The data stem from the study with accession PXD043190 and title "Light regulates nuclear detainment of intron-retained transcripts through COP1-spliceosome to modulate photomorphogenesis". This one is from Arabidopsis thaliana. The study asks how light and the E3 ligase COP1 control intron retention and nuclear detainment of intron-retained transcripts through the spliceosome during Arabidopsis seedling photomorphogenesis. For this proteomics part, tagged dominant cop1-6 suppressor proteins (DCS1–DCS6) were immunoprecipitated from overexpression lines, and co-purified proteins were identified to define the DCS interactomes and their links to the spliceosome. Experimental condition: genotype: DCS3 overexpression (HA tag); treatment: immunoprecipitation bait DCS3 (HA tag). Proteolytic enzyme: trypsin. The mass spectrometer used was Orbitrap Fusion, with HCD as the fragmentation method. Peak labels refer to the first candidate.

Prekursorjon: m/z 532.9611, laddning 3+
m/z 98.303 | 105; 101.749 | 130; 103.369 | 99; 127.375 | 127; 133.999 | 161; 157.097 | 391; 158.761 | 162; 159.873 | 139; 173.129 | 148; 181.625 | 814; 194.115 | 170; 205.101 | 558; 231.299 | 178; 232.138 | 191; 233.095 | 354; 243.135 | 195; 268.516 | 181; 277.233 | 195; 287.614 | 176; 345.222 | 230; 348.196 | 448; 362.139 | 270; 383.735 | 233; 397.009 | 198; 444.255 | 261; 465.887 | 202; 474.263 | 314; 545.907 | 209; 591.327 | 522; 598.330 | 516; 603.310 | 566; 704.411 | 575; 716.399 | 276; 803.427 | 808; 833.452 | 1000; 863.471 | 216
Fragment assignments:
  232.138 y2 +GR
  345.222 y3 +L
  474.263 y4 +E
  603.310 y5 +E
  716.399 y6 +L
  803.427 y7 +S
  598.330 b5
  348.196 b6^2 +P
  863.471 b8-H2O
Top hit: VNRVEPVSLEELGR (confident, 99%)
PTMs: none
Calculated monoisotopic mass: 1595.8631 Da
Error: -1.0 ppm
Explained intensity: 31%
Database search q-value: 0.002
Neutral mass: 1595.861 Da
Order not shown by the fragments: V1-E5, G13-R14